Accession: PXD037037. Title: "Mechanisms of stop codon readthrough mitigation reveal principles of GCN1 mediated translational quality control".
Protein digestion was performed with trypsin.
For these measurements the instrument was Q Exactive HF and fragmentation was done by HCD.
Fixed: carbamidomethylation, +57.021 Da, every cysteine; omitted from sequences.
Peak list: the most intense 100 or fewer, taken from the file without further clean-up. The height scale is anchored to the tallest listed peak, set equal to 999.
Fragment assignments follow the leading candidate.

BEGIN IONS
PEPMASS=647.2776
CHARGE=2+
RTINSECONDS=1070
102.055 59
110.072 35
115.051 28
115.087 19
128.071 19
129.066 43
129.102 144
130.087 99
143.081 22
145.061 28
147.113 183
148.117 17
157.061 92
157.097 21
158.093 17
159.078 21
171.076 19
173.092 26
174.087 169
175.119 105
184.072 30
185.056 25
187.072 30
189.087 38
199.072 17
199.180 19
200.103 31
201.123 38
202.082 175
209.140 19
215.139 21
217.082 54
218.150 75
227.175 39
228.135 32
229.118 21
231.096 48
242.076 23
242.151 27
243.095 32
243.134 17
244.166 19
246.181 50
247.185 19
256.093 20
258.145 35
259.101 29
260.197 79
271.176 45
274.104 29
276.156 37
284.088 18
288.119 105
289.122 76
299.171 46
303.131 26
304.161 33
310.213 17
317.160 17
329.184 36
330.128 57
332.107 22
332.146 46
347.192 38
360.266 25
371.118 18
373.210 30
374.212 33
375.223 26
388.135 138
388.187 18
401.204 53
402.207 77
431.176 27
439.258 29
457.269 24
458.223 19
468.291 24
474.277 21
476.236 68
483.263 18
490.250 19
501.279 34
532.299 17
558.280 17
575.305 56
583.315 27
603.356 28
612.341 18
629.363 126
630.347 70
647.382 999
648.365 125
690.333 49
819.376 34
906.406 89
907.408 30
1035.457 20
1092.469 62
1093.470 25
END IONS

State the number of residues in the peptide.
12 residues.

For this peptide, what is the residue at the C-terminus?
K, lysine.

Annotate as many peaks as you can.
  147.113 y(1) +K
  218.150 y(2) +A
  347.192 y(3) +E
  476.236 y(4) +E
  575.305 y(5) +V
  690.333 y(6) +D
  819.376 y(7) +E
  906.406 y(8) +S
  1035.457 y(9) +E
  1092.469 y(10) +G
  202.082 b(2) +NS
  259.101 b(3) +G
  129.102 y(1)-H2O
  130.087 y(1)-NH3
  201.123 y(2)-NH3
  329.184 y(3)-H2O
  458.223 y(4)-H2O
  558.280 y(5)-NH3
  184.072 b(2)-H2O
  185.056 b(2)-NH3
  242.076 b(3)-NH3
  371.118 b(4)-NH3
  174.087 a(2)
  256.093 int(SGE-H2O)
  274.104 int(SGE)
  330.128 int(EEA)
  332.107 int(SED)
  431.176 int(SEDV)
  102.055 E immonium
  148.117 y(1) M+1
  907.408 y(8) M+1
  1093.470 y(10) M+1

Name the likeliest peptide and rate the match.
NSGESEDVEEAK 99%

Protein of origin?
Vacuolar ATPase assembly protein VMA22 (CELE_F02E9.1, O01314, Caenorhabditis elegans), residues 90 to 101.

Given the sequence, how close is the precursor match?
Theory gives m/z 647.2757; the error is then +3.0 ppm.

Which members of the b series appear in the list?
b2 and b3.

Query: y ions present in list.
y1, y2, y3, y4, y5, y6, y7, y8, y9 and y10.